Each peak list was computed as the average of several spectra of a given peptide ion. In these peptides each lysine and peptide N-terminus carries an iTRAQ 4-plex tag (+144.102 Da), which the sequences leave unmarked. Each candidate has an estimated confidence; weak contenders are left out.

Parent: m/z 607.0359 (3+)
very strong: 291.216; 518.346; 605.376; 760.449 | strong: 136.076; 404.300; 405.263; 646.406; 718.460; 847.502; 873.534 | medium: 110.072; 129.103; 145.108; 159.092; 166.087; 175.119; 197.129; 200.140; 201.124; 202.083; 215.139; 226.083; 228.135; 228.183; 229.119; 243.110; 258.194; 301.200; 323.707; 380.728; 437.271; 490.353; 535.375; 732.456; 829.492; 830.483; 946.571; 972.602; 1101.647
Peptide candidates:
- IFIQNLVELSNIK (prob. 99%)
Modified residues: only the fixed ones
Molecular formula: C79[13C]6H143N19[15N]2O22
Theoretical neutral mass: 1818.0859 Da
Explained intensity: 81%
Bond coverage: 11 of 12
Residues the ladder does not order: S10-N11
Ion assignments: 145.108 intact tag, 200.140 internal NL-CO, 201.124 internal LS, 202.083 internal SN, 228.135 internal NL, 229.119 internal VE, 243.110 internal QN, 258.194 b1, 291.216 y1, 404.300 y2, 405.263 b2, 490.353 a3, 518.346 b3, 605.376 y4, 646.406 b4, 718.460 y5, 732.456 a5, 760.449 b5, 829.492 y6-H2O, 830.483 y6-NH3, 847.502 y6, 873.534 b6, 946.571 y7, 972.602 b7, 1101.647 b8

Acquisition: The sample analysed here came from Plasmodium falciparum. Tandem mass spectra were obtained by HCD.